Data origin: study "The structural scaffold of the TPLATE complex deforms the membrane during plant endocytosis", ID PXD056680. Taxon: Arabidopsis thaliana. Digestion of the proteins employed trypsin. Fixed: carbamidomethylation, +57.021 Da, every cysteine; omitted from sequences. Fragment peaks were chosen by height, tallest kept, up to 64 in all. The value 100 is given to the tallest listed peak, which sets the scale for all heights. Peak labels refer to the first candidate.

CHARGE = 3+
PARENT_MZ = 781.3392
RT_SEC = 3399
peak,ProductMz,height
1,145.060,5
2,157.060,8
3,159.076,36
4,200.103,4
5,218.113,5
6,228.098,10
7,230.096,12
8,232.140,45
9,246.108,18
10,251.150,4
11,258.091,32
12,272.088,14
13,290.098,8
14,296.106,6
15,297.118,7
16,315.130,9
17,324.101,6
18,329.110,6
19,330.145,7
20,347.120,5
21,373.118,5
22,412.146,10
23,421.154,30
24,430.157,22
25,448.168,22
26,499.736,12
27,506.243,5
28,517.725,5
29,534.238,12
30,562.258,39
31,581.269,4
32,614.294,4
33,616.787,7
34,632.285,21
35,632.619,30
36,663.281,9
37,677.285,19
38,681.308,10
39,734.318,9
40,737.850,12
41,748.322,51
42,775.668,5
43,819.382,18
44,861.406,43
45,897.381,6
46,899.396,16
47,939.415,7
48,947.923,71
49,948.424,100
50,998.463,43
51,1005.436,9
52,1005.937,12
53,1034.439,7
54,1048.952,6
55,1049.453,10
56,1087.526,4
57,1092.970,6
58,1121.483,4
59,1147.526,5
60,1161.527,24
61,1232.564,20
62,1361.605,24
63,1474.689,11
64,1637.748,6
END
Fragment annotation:
- 232.140: y2
- 562.258: y5
- 677.285: y6
- 748.322: y7
- 861.406: y8
- 998.463: y9
- 499.736: y9 2+
- 1161.527: y10
- 581.269: y10 2+
- 1232.564: y11
- 616.787: y11 2+
- 1361.605: y12
- 681.308: y12 2+
- 1474.689: y13
- 737.850: y13 2+
- 1637.748: y14
- 819.382: y14 2+
- 899.396: y15 2+
- 947.923: y16 2+
- 1005.436: y17 2+
- 1048.952: y18 2+
- 159.076: b2
- 246.108: b3
- 448.168: b5
- 939.415: y16-NH3 2+
- 228.098: b3-H2O
- 315.130: b4-H2O
- 430.157: b5-H2O
- 218.113: a3
- 775.668: prec-NH3 3+
- 145.060: internal GS
- 230.096: internal PC-CO
- 251.150: internal HL
- 258.091: internal PC
- 272.088: internal SSD-H2O
- 290.098: internal SSD
- 296.106: internal CY-CO
- 324.101: internal CY
- 347.120: internal GSSD
- 373.118: internal DPC
- 421.154: internal PCY
- 534.238: internal PCYI
- 663.281: internal PCYIE
- 734.318: internal PCYIEA
- 948.424: y16 2+ isotope
- 1005.937: y17 2+ isotope
- 1049.453: y18 2+ isotope
Candidate peptides:
#1 TGSSDPCYIEAYHLADTNDGR | secure
Modified residues: only the fixed ones | Molecular formula: C97H144N28O38S | Precursor error: +1.7 ppm | Cleavages seen: 16 of 20 | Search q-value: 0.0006 | Cleavage: one end was not made by the enzyme